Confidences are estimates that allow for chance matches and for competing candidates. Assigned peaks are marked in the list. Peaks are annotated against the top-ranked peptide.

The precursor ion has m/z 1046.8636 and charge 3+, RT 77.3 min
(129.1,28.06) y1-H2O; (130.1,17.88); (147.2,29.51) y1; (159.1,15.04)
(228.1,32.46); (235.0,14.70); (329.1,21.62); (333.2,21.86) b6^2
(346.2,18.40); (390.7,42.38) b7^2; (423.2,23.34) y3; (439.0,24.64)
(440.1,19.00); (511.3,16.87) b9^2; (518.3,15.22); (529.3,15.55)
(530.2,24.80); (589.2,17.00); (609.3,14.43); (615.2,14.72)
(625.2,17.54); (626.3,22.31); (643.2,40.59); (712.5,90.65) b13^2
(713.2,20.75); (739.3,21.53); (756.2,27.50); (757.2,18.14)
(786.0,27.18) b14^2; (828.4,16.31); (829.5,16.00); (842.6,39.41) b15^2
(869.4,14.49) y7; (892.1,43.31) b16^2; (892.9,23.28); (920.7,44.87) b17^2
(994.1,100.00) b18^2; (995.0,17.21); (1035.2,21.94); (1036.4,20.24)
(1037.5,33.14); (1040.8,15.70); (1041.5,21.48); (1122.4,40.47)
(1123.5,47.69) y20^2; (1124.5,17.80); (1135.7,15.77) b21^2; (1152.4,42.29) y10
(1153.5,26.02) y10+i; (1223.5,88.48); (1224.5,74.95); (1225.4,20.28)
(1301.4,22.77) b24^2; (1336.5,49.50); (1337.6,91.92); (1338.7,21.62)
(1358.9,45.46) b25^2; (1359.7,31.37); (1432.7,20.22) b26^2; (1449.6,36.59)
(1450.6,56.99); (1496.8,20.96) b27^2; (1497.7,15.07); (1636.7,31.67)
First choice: LRAARPDIQISSDFIVGFPGETTEDFEK, almost certain
Precursor error: +0.6 ppm; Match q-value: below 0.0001; Order not fixed by the main ion series: L1-P6, I10-D13, P19-E21, T22-E24

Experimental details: Digestion enzyme: trypsin. Mass spectrometer: Orbitrap Fusion. Fragmentation method: HCD. Expect fragment mass errors of up to 0.5 m/z.